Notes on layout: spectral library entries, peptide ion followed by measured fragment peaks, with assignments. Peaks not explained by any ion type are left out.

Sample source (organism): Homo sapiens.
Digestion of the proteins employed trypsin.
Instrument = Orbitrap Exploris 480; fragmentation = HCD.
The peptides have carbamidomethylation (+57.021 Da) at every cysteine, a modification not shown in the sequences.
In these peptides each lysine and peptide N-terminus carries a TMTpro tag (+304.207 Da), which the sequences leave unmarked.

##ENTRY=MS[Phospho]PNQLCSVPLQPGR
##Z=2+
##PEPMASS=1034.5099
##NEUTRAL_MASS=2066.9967
peak_mz:175.119 | rel:21 | ann:y1+
peak_mz:305.214 | rel:41 | ann:tag ion
peak_mz:312.167 | rel:18 | ann:y3-NH3+
peak_mz:329.193 | rel:60 | ann:y3+
peak_mz:339.203 | rel:14 | ann:int. PLQ
peak_mz:408.261 | rel:13 | ann:a1+
peak_mz:436.255 | rel:36 | ann:b1+
peak_mz:457.252 | rel:12 | ann:y4+
peak_mz:505.276 | rel:100 | ann:b2-H3PO4+
peak_mz:650.364 | rel:11 | ann:y6-NH3+
peak_mz:667.388 | rel:98 | ann:y6+
peak_mz:716.373 | rel:9 | ann:b4-H3PO4+
peak_mz:766.453 | rel:16 | ann:y7+
peak_mz:844.431 | rel:10 | ann:b5-H3PO4+
peak_mz:853.495 | rel:15 | ann:y8+
peak_mz:957.513 | rel:9 | ann:b6-H3PO4+
peak_mz:958.518 | rel:10 | ann:b6-H3PO4+ 13C
peak_mz:985.518 | rel:14 | ann:parent-H3PO4++
peak_mz:1013.516 | rel:18 | ann:y9+
peak_mz:1126.608 | rel:9 | ann:y10+
peak_mz:1204.578 | rel:7 | ann:b8-H3PO4+
peak_mz:1465.754 | rel:36 | ann:y13+
Estimated probability: 99%

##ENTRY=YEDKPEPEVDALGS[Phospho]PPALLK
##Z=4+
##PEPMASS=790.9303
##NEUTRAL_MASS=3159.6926
peak_mz:136.076 | rel:9 | ann:immonium Y
peak_mz:169.097 | rel:10 | ann:int. PA
peak_mz:227.103 | rel:17 | ann:int. PE
peak_mz:266.151 | rel:7 | ann:int. PPA
peak_mz:305.215 | rel:16 | ann:tag ion
peak_mz:423.293 | rel:7 | ann:y5++
peak_mz:441.198 | rel:20 | ann:int. PEVD
peak_mz:451.320 | rel:85 | ann:y1+
peak_mz:471.819 | rel:47 | ann:y6++
peak_mz:506.331 | rel:7 | ann:y7-H3PO4++
peak_mz:564.404 | rel:68 | ann:y2+
peak_mz:572.829 | rel:56 | ann:b4++
peak_mz:667.296 | rel:7 | ann:int. PEPEVD
peak_mz:677.488 | rel:43 | ann:y3+
peak_mz:685.876 | rel:100 | ann:b6++
peak_mz:712.349 | rel:24 | ann:b3+
peak_mz:748.527 | rel:22 | ann:y4+
peak_mz:798.923 | rel:38 | ann:b8++
peak_mz:845.578 | rel:72 | ann:y5+
peak_mz:848.462 | rel:23 | ann:b9++
peak_mz:905.971 | rel:87 | ann:b10++
peak_mz:932.484 | rel:7 | ann:b11-H2O++
peak_mz:941.490 | rel:95 | ann:b11++
peak_mz:998.033 | rel:44 | ann:b12++
peak_mz:1061.055 | rel:20 | ann:b14-H3PO4++
peak_mz:1068.668 | rel:7 | ann:y8-H3PO4+
Estimated probability: 99%

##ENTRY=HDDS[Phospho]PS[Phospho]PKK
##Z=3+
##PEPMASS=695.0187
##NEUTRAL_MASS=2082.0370
peak_mz:110.071 | rel:26 | ann:immonium H
peak_mz:305.214 | rel:46 | ann:tag ion
peak_mz:414.279 | rel:17 | ann:a1+
peak_mz:442.273 | rel:24 | ann:b1+
peak_mz:451.320 | rel:73 | ann:y1+
peak_mz:490.841 | rel:100 | ann:y3++
peak_mz:557.302 | rel:41 | ann:b2+
peak_mz:573.880 | rel:24 | ann:y5-H3PO4++
peak_mz:622.867 | rel:9 | ann:y5++
peak_mz:657.381 | rel:9 | ann:y6-H3PO4++
peak_mz:662.356 | rel:23 | ann:parent-H3PO4+++
peak_mz:672.326 | rel:39 | ann:b3+
peak_mz:741.349 | rel:77 | ann:b4-H3PO4+
peak_mz:980.671 | rel:15 | ann:y3+
Estimated probability: 99%

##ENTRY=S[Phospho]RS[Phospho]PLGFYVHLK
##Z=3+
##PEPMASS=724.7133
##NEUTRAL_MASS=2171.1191
peak_mz:110.071 | rel:74 | ann:immonium H
peak_mz:120.081 | rel:13 | ann:immonium F
peak_mz:136.076 | rel:14 | ann:immonium Y
peak_mz:223.155 | rel:10 | ann:int. HL-CO
peak_mz:251.150 | rel:11 | ann:int. HL
peak_mz:305.214 | rel:21 | ann:tag ion
peak_mz:349.170 | rel:11 | ann:b3-H3PO4++
peak_mz:351.235 | rel:32 | ann:y3++
peak_mz:451.320 | rel:100 | ann:y1+
peak_mz:482.750 | rel:10 | ann:b6-H3PO4++
peak_mz:556.285 | rel:13 | ann:b7-H3PO4++
peak_mz:564.404 | rel:94 | ann:y2+
peak_mz:637.816 | rel:21 | ann:b8-H3PO4++
peak_mz:687.352 | rel:13 | ann:b9-H3PO4++
peak_mz:689.417 | rel:9 | ann:y9++
peak_mz:692.055 | rel:23 | ann:parent-H3PO4+++
peak_mz:701.463 | rel:66 | ann:y3+
peak_mz:755.879 | rel:11 | ann:b10-H3PO4++
peak_mz:800.532 | rel:18 | ann:y4+
peak_mz:963.594 | rel:8 | ann:y5+
peak_mz:1167.682 | rel:11 | ann:y7+
peak_mz:1373.695 | rel:8 | ann:b9-H3PO4+
peak_mz:1377.825 | rel:10 | ann:y9+
Estimated probability: 99%